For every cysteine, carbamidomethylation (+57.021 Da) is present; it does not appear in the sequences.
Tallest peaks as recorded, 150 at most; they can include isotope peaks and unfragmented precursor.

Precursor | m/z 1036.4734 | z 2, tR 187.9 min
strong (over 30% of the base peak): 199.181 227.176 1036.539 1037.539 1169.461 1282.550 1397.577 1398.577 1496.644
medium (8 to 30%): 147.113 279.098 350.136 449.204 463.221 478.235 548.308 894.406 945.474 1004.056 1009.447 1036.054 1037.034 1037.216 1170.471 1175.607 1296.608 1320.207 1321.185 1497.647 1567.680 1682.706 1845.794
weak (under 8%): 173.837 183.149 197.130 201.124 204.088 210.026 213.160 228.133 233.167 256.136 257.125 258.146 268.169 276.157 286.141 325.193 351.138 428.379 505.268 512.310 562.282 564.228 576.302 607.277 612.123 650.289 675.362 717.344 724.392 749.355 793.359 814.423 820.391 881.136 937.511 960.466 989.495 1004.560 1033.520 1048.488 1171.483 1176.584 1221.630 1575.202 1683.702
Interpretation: LIYDAVDICDTWEAMEK (prob. 99%)
Modified residues: only the fixed ones | Formula: C91H138N20O31S2 | Theoretical neutral mass: 2070.9278 Da | Mass error: +2.1 ppm | Matched intensity: 56% | Bond coverage: 13 of 16 | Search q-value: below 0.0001 | Protein match: Estradiol 17 beta-dehydrogenase 5 (Akr1c6, P70694) | Protein positions: 137-153 | Species: Mus musculus | Observed mass: 2070.932 Da | Stretches of unproven order: C9-D10, A14-M15
Assigned peaks:
  147.113 y1
  276.157 y2
  478.235 y4
  607.277 y5
  793.359 y6
  894.406 y7
  1169.461 y9
  1282.550 y10
  1397.577 y11
  1496.644 y12
  1567.680 y13
  1682.706 y14
  1845.794 y15
  227.176 b2
  505.268 b4
  576.302 b5
  258.146 y2-H2O
  199.181 a2
  548.308 a5
  279.098 YD internal
  286.141 DAV internal
  350.136 YDA internal
  449.204 YDAV internal
  463.221 IYDA internal
  351.138 YDA internal iso1
  1170.471 y9 iso1
  1171.483 y9 iso2
  1398.577 y11 iso1
  1497.647 y12 iso1
  1683.702 y14 iso1

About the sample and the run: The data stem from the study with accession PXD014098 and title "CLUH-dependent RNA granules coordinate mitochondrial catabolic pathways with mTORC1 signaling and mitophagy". Source species: Mus musculus. Proteins extracted in 4% SDS, acetone precipitated, reduced/alkylated, LysC/trypsin digested, SDB-RPS StageTip desalted; Easy nLC 1000 with 50 cm C18 column, 240 min gradient, Q Exactive Plus DDA top10 HCD; MaxQuant LFQ. The peptides come from proteins digested with trypsin. Fragmentation: HCD.